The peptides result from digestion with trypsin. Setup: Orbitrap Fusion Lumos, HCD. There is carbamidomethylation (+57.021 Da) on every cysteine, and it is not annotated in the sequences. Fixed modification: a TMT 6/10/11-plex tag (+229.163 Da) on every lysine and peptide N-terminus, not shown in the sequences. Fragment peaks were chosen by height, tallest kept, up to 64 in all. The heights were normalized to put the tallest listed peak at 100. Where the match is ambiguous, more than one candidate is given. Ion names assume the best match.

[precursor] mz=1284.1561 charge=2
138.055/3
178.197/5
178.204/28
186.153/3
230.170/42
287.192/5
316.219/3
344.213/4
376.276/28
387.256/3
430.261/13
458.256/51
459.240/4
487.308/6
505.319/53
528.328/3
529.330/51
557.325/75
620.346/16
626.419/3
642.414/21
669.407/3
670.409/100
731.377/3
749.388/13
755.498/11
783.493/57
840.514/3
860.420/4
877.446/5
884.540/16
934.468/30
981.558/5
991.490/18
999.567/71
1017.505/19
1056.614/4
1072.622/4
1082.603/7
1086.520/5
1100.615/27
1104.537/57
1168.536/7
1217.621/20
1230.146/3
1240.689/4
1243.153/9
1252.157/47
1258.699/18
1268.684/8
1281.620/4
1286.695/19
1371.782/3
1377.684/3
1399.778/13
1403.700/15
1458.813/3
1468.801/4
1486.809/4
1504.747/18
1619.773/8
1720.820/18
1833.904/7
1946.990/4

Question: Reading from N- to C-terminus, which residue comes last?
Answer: Lysine, K.

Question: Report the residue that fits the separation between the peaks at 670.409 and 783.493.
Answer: The separation is 113.084, consistent with leucine or isoleucine (L/I) at residue mass 113.084.

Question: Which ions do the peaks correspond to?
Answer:
cleaved tag	230.170
b1	287.192
a2	316.219
b2	344.213
y1	376.276
a3	430.261
b3	458.256
y2-H2O	487.308
y2	505.319
a4	529.330
b4	557.325
y3	620.346
a5	642.414
b5	670.409
y4-H2O	731.377
y4	749.388
a6	755.498
b6	783.493
y5-NH3	860.420
y5	877.446
b7	884.540
y6	934.468
b8-H2O	981.558
b8	999.567
y7-CH4SO	1017.505
a9	1072.622
b9-H2O	1082.603
b9	1100.615
y8-CH4SO	1104.537
y8	1168.536
y9-CH4SO	1217.621
precursor-CH4SO++	1252.157
a10	1258.699
b10-H2O	1268.684
y9	1281.620
b10	1286.695
a11	1371.782
b11	1399.778
y10-CH4SO	1403.700
a12	1458.813
b12-H2O	1468.801
b12	1486.809
y11-CH4SO	1504.747
y12-CH4SO	1619.773
y13-CH4SO	1720.820
y14-CH4SO	1833.904
y15-CH4SO	1946.990

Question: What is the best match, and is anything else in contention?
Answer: GGNVLITDTWISM[Oxidation]GQEDEK (99%)

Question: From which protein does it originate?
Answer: Ornithine transcarbamylase, mitochondrial (Otc, P11725), residues 256 to 274.